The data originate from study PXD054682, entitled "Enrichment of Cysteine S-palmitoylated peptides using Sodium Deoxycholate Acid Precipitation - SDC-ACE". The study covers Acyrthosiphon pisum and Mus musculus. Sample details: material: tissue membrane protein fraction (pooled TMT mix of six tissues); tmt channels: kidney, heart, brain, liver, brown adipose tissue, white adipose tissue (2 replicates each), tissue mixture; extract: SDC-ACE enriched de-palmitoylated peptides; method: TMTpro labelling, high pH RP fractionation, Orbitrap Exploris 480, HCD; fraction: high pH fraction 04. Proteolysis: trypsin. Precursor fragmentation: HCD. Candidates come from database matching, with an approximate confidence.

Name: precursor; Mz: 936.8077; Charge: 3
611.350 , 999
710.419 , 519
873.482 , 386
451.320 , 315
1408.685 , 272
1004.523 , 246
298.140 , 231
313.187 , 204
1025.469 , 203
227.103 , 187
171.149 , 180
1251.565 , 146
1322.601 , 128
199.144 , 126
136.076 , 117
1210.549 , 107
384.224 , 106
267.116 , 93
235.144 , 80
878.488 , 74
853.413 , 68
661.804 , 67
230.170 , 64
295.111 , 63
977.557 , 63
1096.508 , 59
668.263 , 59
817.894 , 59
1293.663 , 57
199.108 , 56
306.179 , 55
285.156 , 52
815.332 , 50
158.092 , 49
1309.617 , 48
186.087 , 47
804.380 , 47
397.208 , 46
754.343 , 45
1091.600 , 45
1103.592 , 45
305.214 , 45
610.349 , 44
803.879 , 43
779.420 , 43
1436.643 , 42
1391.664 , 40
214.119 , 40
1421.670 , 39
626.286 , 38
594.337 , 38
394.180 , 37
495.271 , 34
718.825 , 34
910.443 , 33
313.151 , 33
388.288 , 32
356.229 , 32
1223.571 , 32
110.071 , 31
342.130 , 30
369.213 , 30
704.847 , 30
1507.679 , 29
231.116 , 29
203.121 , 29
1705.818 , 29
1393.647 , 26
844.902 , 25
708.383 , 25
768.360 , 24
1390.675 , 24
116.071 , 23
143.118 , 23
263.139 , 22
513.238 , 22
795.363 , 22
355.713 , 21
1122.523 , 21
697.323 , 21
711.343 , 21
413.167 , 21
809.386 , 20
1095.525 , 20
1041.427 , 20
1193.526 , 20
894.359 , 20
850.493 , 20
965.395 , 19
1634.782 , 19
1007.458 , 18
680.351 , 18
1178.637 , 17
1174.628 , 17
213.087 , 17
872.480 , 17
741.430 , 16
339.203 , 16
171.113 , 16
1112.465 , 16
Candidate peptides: {"VVNAPIFHVNSDDPEAVMYVC[Carbamidomethyl]K[TMTpro]": 0.99}
Modifications: carbamidomethylation on C21 and a TMTpro tag on K22
Chemical formula: C119[13C]7H195N29[15N]2O37S2
Calculated mass: 2807.3947 Da
Matched intensity: 75%
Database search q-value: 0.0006
Residues whose order the peaks leave open: P5-F7, P14-E15
Peak labels:
  451.320 y1 +K[TMTpro]
  611.350 y2 +C[Carbamidomethyl]
  306.179 y2++
  710.419 y3 +V
  355.713 y3++
  873.482 y4 +Y
  1004.523 y5 +M
  1103.592 y6 +V
  1174.628 y7 +A
  199.144 b2 +VV
  313.187 b3 +N
  384.224 b4 +A
  741.430 b7 +PIF
  878.488 b8 +H
  977.557 b9 +V
  1091.600 b10 +N
  1178.637 b11 +S
  1293.663 b12 +D
  1408.685 b13 +D
  704.847 b13++
  1634.782 b15 +PE
  817.894 b15++
  1705.818 b16 +A
  853.413 b16++
  1390.675 b13-H2O
  1391.664 b13-NH3
  809.386 b15-NH3++
  844.902 b16-NH3++
  171.149 a2
  356.229 a4
  850.493 a8
  143.118 int. AV-CO
  158.092 int. NA-CO
  171.113 int. AV
  186.087 int. NA
  199.108 int. PE-CO
  203.121 int. VM-CO
  213.087 int. DP
  214.119 int. VN
  227.103 int. PE
  231.116 int. VM
  235.144 int. YV-CO
  263.139 int. YV
  267.116 int. MY-CO
  285.156 int. VNA
  295.111 int. MY
  298.140 int. PEA
  342.130 int. DPE
  394.180 int. VMY
  397.208 int. PEAV
  413.167 int. DPEA
  495.271 int. PIFH
  594.337 int. PIFHV
  708.383 int. PIFHVN
  110.071 H immonium
  136.076 Y immonium
  305.214 intact tag